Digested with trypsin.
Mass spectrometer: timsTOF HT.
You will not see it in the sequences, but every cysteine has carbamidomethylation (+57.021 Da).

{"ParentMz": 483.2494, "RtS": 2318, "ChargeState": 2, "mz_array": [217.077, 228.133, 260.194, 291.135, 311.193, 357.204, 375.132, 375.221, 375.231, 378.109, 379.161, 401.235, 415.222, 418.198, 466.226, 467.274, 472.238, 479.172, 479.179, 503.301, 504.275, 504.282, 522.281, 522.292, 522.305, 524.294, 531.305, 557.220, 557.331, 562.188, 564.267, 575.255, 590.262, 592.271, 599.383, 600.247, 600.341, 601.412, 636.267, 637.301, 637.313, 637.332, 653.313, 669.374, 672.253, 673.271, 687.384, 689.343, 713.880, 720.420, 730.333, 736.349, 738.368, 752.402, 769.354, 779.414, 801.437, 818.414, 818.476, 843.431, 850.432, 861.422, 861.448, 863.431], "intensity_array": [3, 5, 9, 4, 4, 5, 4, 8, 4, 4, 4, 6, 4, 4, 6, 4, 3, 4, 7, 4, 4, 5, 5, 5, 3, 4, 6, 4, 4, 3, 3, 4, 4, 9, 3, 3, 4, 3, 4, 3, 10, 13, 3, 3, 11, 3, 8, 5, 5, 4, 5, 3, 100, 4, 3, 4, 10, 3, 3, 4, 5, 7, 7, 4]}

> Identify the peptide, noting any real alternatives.
NITDFDIK
Posterior probability: 98%
Also possible: -

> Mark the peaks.
260.194 y(2); 375.221 y(3); 522.292 y(4); 637.313 y(5); 738.368 y(6); 228.133 b(2); 357.204 y(3)-H2O; 504.282 y(4)-H2O; 479.172 int TDFD

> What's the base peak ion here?
The peak at m/z 738.368 is assigned to y(6), which represents the last 6 residues (TDFDIK), charge 1+.